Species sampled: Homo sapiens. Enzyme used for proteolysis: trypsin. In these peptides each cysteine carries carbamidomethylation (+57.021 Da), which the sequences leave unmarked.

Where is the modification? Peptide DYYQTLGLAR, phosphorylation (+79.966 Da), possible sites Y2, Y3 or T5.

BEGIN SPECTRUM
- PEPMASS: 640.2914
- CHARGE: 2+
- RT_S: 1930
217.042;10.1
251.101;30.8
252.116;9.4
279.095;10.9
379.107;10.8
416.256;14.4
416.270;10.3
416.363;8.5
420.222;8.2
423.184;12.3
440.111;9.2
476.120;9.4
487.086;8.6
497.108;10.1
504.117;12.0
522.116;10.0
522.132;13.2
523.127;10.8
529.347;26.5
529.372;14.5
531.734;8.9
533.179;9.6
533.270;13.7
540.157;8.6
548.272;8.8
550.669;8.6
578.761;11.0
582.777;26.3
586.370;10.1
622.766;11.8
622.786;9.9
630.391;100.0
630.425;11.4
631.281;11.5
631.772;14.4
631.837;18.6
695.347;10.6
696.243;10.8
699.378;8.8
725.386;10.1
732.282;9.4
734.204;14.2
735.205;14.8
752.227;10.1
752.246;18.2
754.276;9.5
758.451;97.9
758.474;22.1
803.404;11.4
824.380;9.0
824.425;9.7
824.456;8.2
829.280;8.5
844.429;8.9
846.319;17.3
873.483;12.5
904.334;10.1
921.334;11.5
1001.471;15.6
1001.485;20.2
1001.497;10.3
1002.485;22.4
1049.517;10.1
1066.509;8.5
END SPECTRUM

site: Y3 | peptide: DYY[Phospho]QTLGLAR. Putting the modification on Y3 matches b2 at 279.095 and y8 at 1001.485; putting it on Y2 does not. On the basis of b3 at 522.132, y6 at 630.391 and y7 at 758.451, the site that fits is Y3, not T5.

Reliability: very strong, 99%
Ion assignments:
* 630.391 = y6
* 758.451 = y7
* 251.101 = a2
* 529.347 = y5
* 582.777 = y9++
* 1002.485 = y8 isotope
* 1001.485 = y8
* 846.319 = b6-H2O
* 631.772 = parent-NH3++
* 416.256 = y4
* 734.204 = b5-NH3
* 522.132 = b3
* 504.117 = b3-H2O
* 631.281 = parent-H2O++
* 921.334 = b7
* 279.095 = b2